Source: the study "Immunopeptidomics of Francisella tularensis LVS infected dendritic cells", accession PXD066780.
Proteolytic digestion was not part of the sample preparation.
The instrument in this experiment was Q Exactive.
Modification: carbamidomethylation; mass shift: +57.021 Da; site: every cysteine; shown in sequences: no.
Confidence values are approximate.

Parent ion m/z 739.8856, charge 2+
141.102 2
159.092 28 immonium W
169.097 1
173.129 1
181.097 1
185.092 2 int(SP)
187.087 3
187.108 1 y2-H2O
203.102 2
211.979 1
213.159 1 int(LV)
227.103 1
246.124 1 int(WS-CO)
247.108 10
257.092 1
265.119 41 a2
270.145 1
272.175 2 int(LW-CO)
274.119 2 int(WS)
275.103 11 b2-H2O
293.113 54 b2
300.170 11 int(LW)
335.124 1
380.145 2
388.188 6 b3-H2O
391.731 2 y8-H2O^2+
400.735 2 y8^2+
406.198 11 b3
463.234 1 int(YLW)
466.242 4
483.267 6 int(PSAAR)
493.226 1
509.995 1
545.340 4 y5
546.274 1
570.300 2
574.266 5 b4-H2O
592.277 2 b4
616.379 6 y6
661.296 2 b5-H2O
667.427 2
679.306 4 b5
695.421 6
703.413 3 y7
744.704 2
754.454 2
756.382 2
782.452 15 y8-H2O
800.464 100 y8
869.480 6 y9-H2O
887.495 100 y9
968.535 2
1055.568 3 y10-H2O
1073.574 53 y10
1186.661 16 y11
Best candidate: EYLWSPSAARLVS
How sure: almost certain, 99%
Calculated mass: 1477.7565 Da | Error: +0.1 ppm | Share of listed intensity explained: 90% | Cleavages seen: 7 of 12 | Neutral mass: 1477.757 Da | Order not fixed by the main ion series: E1-Y2, A9-S13